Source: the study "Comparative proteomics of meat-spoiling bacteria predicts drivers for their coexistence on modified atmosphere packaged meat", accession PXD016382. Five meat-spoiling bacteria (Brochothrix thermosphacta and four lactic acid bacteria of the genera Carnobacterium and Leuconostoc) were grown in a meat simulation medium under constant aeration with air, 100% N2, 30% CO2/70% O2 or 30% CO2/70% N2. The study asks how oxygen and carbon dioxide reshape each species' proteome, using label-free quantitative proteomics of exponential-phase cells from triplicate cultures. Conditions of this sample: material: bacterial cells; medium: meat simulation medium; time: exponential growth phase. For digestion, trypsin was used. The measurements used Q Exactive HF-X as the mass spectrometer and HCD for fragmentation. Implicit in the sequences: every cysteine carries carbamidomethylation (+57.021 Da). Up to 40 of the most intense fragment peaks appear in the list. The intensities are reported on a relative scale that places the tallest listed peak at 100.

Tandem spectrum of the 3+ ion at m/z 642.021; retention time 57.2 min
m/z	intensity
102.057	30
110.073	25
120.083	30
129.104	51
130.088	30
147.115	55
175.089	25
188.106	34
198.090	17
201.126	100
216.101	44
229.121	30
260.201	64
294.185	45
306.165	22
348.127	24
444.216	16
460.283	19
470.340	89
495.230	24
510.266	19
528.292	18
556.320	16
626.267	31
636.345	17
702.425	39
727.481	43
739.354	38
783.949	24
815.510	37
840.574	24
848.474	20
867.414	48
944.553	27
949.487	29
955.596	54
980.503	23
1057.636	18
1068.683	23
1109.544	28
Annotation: y1 (147.115) | y2 (260.201) | y4 (460.283) | y6 (702.425) | y7 (815.510) | y8 (944.553) | y9 (1057.636) | y13++ (783.949) | y14++ (848.474) | b2 (229.121) | b4 (495.230) | b5 (626.267) | b6 (739.354) | b7 (867.414) | b8 (980.503) | b9 (1109.544) | y1-H2O (129.104) | y1-NH3 (130.088) | a2 (201.126) | parent-NH3+++ (636.345) | immonium E (102.057) | immonium H (110.073)
Rank 1: DIEHMLQLEINKAELK (confidence 99%)
Molecular formula: C84H142N22O27S; Monoisotopic mass: 1923.0135 Da; Explained intensity: 58%; Stretches of unproven order: D1-I2, N11-K12, A13-E14
Likely interfering peptide: NTLDLSAVPILK (2+), giving b2 (216.101) | b4 (444.216) | y4 (470.340) | y7 (727.481) | y9 (955.596) | y10 (1068.683)